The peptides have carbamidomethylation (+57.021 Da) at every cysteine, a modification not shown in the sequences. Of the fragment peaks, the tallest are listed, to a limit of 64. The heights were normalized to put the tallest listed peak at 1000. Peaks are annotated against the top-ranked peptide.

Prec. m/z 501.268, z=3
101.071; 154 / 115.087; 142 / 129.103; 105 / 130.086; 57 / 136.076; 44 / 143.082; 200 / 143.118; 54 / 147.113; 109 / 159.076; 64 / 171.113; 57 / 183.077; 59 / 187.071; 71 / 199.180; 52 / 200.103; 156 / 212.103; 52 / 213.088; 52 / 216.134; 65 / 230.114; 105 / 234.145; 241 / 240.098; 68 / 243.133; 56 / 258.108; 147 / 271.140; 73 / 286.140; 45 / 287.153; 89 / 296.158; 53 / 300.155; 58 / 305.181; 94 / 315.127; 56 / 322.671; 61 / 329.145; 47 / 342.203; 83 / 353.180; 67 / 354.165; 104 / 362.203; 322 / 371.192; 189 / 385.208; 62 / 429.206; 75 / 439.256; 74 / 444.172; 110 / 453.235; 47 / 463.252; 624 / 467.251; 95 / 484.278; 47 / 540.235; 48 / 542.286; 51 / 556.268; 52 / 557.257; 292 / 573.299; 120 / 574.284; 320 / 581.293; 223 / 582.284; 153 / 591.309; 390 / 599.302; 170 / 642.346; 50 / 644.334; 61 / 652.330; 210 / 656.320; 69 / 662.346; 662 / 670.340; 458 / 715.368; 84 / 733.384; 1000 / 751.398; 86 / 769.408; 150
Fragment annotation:
ion	m/z
a1	101.07
int AA-CO	115.09
y1-H2O	129.10
y1-NH3	130.09
int AA	143.08
int AV-CO	143.12
y1	147.11
int TG	159.08
int AV	171.11
int DA	187.07
int AQ	200.10
y2-H2O	216.13
a2	230.11
y2	234.15
b2-H2O	240.10
int EL	243.13
b2	258.11
int AAQ	271.14
int DAV	286.14
y6-H2O^2+	287.15
y6^2+	296.16
int IDA	300.16
y3	305.18
y7-H2O^2+	322.67
int LID	342.20
b3-H2O	353.18
b3-NH3	354.17
y4	362.20
b3	371.19
y5	463.25
b4-NH3	467.25
b4	484.28
y6-H2O	573.30
y6-NH3	574.28
b5-H2O	581.29
y6	591.31
b5	599.30
a6	642.35
y7-H2O	644.33
b6-H2O	652.33
y7	662.35
b6	670.34
y8-H2O	715.37
y8	733.38
b7-H2O	751.40
b7	769.41
Best match: QELIDAVAAQTGASK (confidence 0.99)
Molecular formula: C63H108N18O24 | Calculated monoisotopic mass: 1500.7784 Da | Share of listed intensity explained: 85% | Bond coverage: 13 of 14 | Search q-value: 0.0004 | Protein: Bacterial DNA-binding family protein (C7S16_3582, A0AAW9D5C1) | Protein positions: 4-18 | Measured neutral mass: 1500.782 Da

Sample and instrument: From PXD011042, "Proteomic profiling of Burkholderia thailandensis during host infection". Species listed for the study: Homo sapiens and Burkholderia thailandensis. Sample details: extract: total lysate (input); fraction: gel band 10. Proteins were subjected to digestion with trypsin. The instrument in this experiment was Q Exactive.